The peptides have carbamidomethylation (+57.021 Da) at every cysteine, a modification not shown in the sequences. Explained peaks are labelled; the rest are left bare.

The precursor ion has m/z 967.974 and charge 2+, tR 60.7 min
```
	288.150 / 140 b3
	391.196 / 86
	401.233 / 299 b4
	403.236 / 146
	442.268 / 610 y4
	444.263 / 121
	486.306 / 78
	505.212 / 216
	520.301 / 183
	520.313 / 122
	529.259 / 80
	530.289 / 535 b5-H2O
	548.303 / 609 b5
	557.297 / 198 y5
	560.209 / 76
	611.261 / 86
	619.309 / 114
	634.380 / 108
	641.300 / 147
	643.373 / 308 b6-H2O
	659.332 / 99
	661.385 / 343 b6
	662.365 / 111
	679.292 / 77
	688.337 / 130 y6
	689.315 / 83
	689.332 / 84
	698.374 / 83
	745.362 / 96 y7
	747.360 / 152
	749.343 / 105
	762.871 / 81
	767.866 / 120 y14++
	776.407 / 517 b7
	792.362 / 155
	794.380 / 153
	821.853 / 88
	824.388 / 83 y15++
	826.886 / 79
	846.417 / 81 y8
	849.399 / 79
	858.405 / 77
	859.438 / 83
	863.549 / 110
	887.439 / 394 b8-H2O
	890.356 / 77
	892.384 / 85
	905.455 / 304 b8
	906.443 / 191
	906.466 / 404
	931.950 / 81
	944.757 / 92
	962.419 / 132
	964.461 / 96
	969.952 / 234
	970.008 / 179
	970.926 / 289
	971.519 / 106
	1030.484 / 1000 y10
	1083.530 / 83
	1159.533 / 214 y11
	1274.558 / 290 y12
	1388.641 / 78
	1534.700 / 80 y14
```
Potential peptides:
* SSIIFLDEPSTGMDPVAR (secure, 99%)
Modified residues: none
Chemical formula: C84H135N21O29S
Monoisotopic mass: 1933.9455 Da
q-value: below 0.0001
Neutral mass: 1933.933 Da

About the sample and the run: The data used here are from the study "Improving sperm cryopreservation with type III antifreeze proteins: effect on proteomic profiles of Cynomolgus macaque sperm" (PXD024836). Washed sperm were sonicated in lysis buffer, and protein was quantified by BCA and digested with trypsin. Peptides were separated on a 25 cm C18 column with a nanoElute UHPLC and analysed label-free on a timsTOF Pro in PASEF mode. Sample details: organism: Macaca fascicularis; material: sperm. Protein digestion was performed with trypsin. For these measurements the instrument was timsTOF Pro.